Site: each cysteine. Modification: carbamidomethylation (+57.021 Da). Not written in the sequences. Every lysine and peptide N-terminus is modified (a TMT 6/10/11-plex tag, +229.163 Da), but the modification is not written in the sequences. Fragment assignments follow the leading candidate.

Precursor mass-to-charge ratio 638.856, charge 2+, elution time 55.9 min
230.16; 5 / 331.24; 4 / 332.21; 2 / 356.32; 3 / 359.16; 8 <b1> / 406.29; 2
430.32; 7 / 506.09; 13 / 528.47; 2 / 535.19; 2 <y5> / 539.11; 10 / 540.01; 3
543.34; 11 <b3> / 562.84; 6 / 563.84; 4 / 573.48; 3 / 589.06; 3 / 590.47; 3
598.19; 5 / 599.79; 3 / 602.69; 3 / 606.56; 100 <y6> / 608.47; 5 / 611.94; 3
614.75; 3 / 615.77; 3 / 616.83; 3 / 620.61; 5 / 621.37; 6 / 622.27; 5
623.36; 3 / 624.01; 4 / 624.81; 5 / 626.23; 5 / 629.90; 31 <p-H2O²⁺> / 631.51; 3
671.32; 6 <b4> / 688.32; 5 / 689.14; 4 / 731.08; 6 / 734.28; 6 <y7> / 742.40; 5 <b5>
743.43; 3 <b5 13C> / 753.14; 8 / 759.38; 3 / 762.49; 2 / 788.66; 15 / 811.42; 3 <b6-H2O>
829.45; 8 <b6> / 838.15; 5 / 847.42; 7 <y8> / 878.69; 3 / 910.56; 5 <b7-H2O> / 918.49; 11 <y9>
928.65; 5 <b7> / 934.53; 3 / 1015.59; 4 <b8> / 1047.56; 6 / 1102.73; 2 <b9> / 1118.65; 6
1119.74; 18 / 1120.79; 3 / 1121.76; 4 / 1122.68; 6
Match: EALQASVSSR
Confidence in the match: 99%
PTMs: only the fixed ones
Formula: C50[13C]4H94N15[15N]O19
Theoretical neutral mass: 1275.6986 Da
Cleavages seen: 9 of 9
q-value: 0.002
From protein: Corepressor interacting with rbpj 1 (PAPYR_8597, A0ABQ8UCQ9)
Measured neutral mass: 1275.697 Da
Specificity: one end was not made by the enzyme
Residues the ladder does not order: none

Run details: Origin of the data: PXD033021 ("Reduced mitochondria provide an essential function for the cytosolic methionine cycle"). Source organism: Paratrimastix pyriformis. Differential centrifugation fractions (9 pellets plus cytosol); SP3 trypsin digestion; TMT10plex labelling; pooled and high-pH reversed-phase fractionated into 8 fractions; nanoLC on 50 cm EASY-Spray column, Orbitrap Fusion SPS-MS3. Conditions of this sample: material: cells; tmt channels: differential centrifugation subcellular fractions (LOPIT). Digestion enzyme: trypsin. Mass spectrometer: Orbitrap Fusion. Fragmentation method: CID. Fragment m/z values are accurate only to about 0.5.